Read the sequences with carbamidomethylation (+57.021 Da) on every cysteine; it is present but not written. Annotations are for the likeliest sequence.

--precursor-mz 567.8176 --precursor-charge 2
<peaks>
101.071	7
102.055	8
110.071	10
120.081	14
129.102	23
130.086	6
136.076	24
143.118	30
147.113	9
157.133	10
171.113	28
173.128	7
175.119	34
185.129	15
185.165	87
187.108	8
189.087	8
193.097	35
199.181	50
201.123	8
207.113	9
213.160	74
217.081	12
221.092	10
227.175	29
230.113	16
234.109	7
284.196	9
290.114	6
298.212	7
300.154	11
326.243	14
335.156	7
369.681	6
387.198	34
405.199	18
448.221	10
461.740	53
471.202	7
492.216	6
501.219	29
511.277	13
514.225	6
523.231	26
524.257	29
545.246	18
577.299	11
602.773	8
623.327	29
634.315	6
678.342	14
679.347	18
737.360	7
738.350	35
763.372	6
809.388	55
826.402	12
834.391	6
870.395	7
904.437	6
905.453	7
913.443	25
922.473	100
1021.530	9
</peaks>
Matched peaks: 922.473: y8 | 185.165: a2 | 213.160: b2 | 809.388: y7 | 461.740: y8^2+ | 738.350: y6 | 387.198: y3 | 175.119: y1 | 623.327: y5 | 524.257: y4 | 405.199: y7^2+ | 185.129: internal-LA | 326.243: b3 | 511.277: y9^2+ | 300.154: internal-LAD | 157.133: internal-LA-28 | 110.071: immonium H | 284.196: internal-VLA | 905.453: y8-17 | 369.681: y6^2+
Leading candidate: IVLADVHPDR [99%]
PTMs: none | Molecular formula: C50H83N15O15 | Precursor error: +1.2 ppm | Share of listed intensity explained: 52% | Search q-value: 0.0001 | Source protein: Enoyl reductase (ER) domain-containing protein (AXG93_2528s2020, A0A176WPT1) | Position in protein: 213-222 | Protein's organism: Marchantia polymorpha | Measured neutral mass: 1133.621 Da | Order taken from the database: P8-D9

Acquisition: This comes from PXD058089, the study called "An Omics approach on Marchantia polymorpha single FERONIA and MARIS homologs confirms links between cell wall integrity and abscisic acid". The sample was taken from Marchantia polymorpha. Conditions of this sample: run type: fraction series; material: thallus with rhizoids; pooled conditions: Tak-1, Tak-2, Mpfer-1, Mpmri-1; extract: strong cation exchange fractionation; fraction: SCX fraction 7. The enzyme used for digestion was trypsin. Run on Q Exactive Plus, fragmented with HCD.